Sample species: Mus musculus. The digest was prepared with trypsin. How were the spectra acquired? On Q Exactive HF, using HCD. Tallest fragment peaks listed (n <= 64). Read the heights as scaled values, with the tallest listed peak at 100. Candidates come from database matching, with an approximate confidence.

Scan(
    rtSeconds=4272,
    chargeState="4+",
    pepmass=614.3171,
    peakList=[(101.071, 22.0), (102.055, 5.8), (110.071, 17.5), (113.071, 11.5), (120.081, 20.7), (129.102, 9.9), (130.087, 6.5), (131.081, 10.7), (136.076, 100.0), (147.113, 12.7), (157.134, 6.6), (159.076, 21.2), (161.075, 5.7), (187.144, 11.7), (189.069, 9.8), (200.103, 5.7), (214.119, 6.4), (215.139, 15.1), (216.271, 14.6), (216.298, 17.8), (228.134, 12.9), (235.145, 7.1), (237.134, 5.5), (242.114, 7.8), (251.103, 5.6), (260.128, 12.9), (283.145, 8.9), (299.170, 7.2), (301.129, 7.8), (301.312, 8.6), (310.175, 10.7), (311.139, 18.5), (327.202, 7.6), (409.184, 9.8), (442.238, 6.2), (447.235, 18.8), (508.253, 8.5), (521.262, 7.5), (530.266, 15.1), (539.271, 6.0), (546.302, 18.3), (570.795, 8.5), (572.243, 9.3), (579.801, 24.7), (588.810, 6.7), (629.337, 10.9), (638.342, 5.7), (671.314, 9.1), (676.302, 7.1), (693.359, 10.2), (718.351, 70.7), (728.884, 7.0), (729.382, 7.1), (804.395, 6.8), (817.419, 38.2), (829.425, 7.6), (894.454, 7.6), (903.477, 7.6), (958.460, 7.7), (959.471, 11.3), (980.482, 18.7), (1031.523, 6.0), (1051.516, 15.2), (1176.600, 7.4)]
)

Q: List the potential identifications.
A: {"TGTLTTNRMTVVQAYVGDVHYK": "high"}

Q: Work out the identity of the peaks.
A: {"147.11": "y1", "310.18": "y2", "447.24": "y3", "546.30": "y4", "718.35": "y6", "817.42": "y7", "980.48": "y8", "1051.52": "y9", "159.08": "b2", "260.13": "b3", "539.27": "b10^2", "1176.60": "b11", "588.81": "b11^2", "638.34": "b12^2", "129.10": "y1-H2O", "130.09": "y1-NH3", "242.11": "b3-H2O", "959.47": "b9-NH3", "530.27": "b10-H2O^2", "579.80": "b11-H2O^2", "629.34": "b12-H2O^2", "693.36": "b13-H2O^2", "728.88": "b14-H2O^2", "729.38": "b14-NH3^2", "131.08": "a2", "187.14": "int(TL-CO)", "200.10": "int(QA)", "215.14": "int(TL)", "228.13": "int(VQ)", "237.13": "int(VH)", "299.17": "int(VQA)", "301.13": "int(HY)", "327.20": "int(VVQ)", "409.18": "int(GDVH)", "101.07": "immonium Q", "110.07": "immonium H", "136.08": "immonium Y"}

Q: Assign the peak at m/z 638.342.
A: The signal at m/z 638.342 is annotated b12^2: the first 12 residues (TGTLTTNRMTVV), charge 2+.